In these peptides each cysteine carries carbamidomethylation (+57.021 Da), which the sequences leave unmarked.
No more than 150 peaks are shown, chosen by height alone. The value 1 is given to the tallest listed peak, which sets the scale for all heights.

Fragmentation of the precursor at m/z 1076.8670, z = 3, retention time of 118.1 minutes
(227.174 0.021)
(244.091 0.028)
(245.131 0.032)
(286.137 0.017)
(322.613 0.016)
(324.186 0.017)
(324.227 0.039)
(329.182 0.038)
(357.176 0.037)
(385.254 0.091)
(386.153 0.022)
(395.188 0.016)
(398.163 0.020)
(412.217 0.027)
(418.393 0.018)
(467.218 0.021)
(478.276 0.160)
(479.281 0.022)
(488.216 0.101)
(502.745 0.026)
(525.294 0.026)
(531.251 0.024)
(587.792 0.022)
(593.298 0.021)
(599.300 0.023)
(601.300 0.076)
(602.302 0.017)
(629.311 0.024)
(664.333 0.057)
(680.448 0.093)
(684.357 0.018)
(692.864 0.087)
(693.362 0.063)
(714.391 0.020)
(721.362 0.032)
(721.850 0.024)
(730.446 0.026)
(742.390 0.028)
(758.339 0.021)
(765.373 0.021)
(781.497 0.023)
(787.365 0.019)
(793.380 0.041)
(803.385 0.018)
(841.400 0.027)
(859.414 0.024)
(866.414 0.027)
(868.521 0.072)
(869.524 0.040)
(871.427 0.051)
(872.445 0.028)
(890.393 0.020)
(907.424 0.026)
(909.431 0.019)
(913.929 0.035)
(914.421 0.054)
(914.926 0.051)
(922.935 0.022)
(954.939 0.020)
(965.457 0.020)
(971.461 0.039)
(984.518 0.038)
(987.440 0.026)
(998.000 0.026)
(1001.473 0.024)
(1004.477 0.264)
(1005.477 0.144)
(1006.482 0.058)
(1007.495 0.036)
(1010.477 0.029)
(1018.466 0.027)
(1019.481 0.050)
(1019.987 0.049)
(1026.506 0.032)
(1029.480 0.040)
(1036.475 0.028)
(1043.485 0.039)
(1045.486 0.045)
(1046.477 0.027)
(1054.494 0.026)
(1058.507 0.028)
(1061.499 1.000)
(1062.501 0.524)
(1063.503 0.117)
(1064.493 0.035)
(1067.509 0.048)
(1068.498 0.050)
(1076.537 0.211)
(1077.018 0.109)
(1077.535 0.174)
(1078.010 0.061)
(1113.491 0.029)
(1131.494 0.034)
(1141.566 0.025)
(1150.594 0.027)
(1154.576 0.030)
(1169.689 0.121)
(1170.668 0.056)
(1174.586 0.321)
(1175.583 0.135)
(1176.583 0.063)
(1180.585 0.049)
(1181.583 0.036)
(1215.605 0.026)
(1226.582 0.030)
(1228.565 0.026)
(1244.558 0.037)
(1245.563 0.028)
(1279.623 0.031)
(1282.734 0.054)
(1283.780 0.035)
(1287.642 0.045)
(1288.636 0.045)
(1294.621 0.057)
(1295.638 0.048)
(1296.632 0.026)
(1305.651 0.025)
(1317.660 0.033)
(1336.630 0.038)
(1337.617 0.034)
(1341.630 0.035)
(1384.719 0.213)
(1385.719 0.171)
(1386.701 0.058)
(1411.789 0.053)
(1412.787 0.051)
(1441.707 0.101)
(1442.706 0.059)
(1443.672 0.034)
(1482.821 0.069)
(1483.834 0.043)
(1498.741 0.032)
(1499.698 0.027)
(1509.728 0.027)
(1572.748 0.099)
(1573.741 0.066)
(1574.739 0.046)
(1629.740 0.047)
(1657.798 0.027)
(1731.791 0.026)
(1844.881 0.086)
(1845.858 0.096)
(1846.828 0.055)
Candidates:
1. AGDLMIITDHINFMGTNPLIGPNEADFGVR: 99%
Elemental formula: C142H222N38O44S2
Theoretical neutral mass: 3227.5744 Da
Precursor mass error: +1.5 ppm
Matched intensity: 59%
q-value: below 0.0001
Source protein: Purine nucleoside phosphorylase (BATR1942_10025, A0ABN3ZAJ5)
Precursor neutral mass: 3227.579 Da
Stretches of unproven order: A1-D3, T8-H10, N12-F13, G15-T16, F27-R30
Marked peaks: 227.17: int(II) | 244.09: b3 | 245.13: int(LM) | 286.14: int(GDL) | 324.23: int(PLI) | 329.18: a4 | 357.18: b4 | 398.16: int(GPNE) | 478.28: y4 | 479.28: y4+i | 488.22: b5 | 502.75: y9²⁺ | 531.25: y10²⁺ | 587.79: y11²⁺ | 593.30: y5 | 601.30: b6 | 602.30: b6+i | 664.33: y6 | 684.36: y13-NH3²⁺ | 692.86: y13²⁺ | 693.36: y13²⁺+i | 714.39: b7 | 721.36: b13²⁺ | 793.38: y7 | 890.39: y8-NH3 | 907.42: y8 | 913.93: b17-H2O²⁺ | 914.42: b17-NH3²⁺ | 914.93: b17-NH3²⁺+i | 922.94: b17²⁺ | 971.46: b18²⁺ | 987.44: y9-NH3 | 1004.48: y9 | 1005.48: y9+i | 1006.48: y9+2i | 1019.48: b19-NH3²⁺ | 1019.99: b19-NH3²⁺+i | 1043.49: y10-H2O | 1061.50: y10 | 1062.50: y10+i | 1063.50: y10+2i | 1067.51: b10 | 1141.57: y21-NH3²⁺ | 1174.59: y11 | 1175.58: y11+i | 1176.58: y11+2i | 1180.59: b11 | 1181.58: b11+i | 1305.65: y24-H2O²⁺ | 1384.72: y13 | 1385.72: y13+i | 1441.71: b13 | 1442.71: b13+i | 1498.74: y14 | 1572.75: b14 | 1573.74: b14+i | 1574.74: b14+2i | 1844.88: b17

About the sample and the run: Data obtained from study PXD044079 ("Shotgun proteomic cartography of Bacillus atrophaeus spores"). The sample was sourced from Bacillus atrophaeus ATCC 9372. Experimental condition: strain: ATCC 9372; material: spores; extract: SDS-PAGE single band, trypsin digest. The proteins had been digested by trypsin. Note that the instrument was Q Exactive HF.